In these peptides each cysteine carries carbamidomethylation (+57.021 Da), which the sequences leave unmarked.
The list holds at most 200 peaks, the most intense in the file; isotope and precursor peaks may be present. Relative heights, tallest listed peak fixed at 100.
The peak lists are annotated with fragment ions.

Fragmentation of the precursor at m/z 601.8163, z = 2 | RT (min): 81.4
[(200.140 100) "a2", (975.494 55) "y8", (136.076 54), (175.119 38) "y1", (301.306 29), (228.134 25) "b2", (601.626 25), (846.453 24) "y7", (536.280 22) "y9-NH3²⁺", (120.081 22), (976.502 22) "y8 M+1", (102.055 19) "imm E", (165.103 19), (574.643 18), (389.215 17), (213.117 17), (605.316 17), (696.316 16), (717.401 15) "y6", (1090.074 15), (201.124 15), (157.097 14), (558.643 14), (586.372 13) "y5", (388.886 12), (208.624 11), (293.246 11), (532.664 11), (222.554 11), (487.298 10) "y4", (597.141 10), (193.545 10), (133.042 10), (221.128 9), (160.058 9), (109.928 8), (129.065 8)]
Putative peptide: NIEEMVAQLR
Probability: 99%
Modifications: none
Calculated mass: 1201.6125 Da
Precursor mass error: +4.6 ppm
Matched intensity: 46%
Bond coverage: 6 of 9
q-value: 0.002
Protein: Interleukin-17B (IL17B, Q9UHF5)
Protein positions: 65-74

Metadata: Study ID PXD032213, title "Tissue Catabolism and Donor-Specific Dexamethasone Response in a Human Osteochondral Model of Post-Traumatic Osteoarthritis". In terms of species, the sample is from Homo sapiens. Enzymatic digestion was performed using trypsin. Acquired on Q Exactive HF-X with HCD.